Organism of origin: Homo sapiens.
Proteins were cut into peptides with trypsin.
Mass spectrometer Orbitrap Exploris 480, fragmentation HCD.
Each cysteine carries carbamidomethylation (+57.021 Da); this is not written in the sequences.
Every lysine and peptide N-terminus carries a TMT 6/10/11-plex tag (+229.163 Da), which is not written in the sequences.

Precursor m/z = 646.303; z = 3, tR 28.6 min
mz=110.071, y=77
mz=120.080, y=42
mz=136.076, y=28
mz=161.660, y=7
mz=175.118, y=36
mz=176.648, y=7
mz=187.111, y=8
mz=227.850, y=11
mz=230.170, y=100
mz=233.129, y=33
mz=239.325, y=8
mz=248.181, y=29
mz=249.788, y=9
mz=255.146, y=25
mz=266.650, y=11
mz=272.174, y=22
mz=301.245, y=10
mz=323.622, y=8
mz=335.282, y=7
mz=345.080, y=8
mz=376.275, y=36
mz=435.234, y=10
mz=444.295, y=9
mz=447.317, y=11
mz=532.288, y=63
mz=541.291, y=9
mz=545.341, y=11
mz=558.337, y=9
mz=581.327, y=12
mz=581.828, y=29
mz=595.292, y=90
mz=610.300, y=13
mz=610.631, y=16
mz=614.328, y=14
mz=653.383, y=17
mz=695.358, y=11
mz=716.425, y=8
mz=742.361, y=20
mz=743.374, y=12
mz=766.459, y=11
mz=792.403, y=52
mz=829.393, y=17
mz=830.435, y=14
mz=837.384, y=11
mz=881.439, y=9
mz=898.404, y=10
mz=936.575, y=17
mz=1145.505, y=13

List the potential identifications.
1. SYDFSSNDPYPYPR	99%

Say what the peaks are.
120.080 F immonium | 136.076 Y immonium | 175.118 y1+ | 230.170 cleaved tag | 255.146 y2-NH3+ | 266.650 y4++ | 272.174 y2+ | 435.234 y3+ | 532.288 y4+ | 595.292 b3+ | 695.358 y5+ | 742.361 b4+ | 792.403 y6+ | 829.393 b5+ | 898.404 b6-H2O+ | 1145.505 b8+